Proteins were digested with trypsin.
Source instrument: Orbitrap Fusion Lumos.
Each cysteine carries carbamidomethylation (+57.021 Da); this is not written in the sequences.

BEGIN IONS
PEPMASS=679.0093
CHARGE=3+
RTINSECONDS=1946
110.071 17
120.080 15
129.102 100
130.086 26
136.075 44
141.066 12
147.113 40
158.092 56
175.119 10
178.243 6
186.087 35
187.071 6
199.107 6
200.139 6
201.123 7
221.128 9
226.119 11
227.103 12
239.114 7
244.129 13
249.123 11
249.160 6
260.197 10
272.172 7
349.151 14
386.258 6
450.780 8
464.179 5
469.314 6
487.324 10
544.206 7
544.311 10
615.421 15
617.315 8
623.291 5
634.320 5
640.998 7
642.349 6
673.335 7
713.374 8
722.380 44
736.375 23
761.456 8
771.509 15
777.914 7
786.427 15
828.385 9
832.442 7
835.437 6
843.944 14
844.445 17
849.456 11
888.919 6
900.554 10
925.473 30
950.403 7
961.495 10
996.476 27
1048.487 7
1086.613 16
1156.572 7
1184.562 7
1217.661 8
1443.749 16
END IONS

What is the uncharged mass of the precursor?
With 1.00728 as the proton mass, (m/z − 1.00728) × 3 = 2034.006 Da.

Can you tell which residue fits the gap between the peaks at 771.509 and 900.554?
The gap is 129.045, which matches glutamate (E), residue mass 129.043.

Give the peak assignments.
147.11 (y1); 260.20 (y2); 487.32 (y4); 615.42 (y5); 771.51 (y7); 386.26 (y7 2+); 900.55 (y8); 450.78 (y8 2+); 1086.61 (y10); 1217.66 (y11); 1443.75 (y13); 722.38 (y13 2+); 786.43 (y14 2+); 843.94 (y15 2+); 925.47 (y16 2+); 617.32 (y16 3+); 641.00 (y17 3+); 186.09 (b2); 349.15 (b3); 464.18 (b4); 129.10 (y1-H2O); 130.09 (y1-NH3); 469.31 (y4-H2O); 713.37 (y13-H2O 2+); 777.91 (y14-NH3 2+); 835.44 (y15-NH3 2+); 158.09 (a2); 673.34 (prec-NH3 3+); 187.07 (int. GE); 199.11 (int. PE-CO); 227.10 (int. PE); 244.13 (int. DK); 544.21 (int. PEMGE); 136.08 (Imm-Y); 844.45 (y15 2+ iso1)

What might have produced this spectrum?
NAYDKPEMGEEGVKNLLK
Chance of being right: 0.99
Not ruled out: none close